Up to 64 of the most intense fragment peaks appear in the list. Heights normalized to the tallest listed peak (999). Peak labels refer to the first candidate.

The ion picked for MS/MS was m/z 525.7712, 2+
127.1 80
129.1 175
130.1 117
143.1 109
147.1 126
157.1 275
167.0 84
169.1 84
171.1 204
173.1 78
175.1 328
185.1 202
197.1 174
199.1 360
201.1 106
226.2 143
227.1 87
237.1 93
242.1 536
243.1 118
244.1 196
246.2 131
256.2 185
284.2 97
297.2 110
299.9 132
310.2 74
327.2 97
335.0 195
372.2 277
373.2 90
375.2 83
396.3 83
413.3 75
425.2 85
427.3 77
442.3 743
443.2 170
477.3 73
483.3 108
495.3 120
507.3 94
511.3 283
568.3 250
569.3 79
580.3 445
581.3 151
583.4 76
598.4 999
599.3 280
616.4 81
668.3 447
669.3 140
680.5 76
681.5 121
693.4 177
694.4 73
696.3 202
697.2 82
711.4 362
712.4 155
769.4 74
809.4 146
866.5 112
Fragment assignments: 157.1: y1-18; 175.1: y1; 242.1: b2; 244.1: y2-98; 327.2: a3; 425.2: b4-17; 442.3: b4; 443.2: b4 M+1; 511.3: y5-98; 598.4: y6-98; 599.3: y6-98 M+1; 696.3: y6; 697.2: y6 M+1; 711.4: y7-98; 712.4: y7-98 M+1; 809.4: y7
Best hit: LQLSVAPS[Phospho]R, fairly high
Modified residues: phosphorylation on S8 | Formula: C42H76N13O16P | Theoretical neutral mass: 1049.5271 Da | Bond coverage: 4 of 8 | Observed mass: 1049.528 Da | Order not shown by the fragments: L1-Q2, V5-S8

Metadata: Organism of origin: Mus musculus. The data come from Orbitrap Fusion Lumos. The fragment scans are low resolution (about ±0.5 m/z).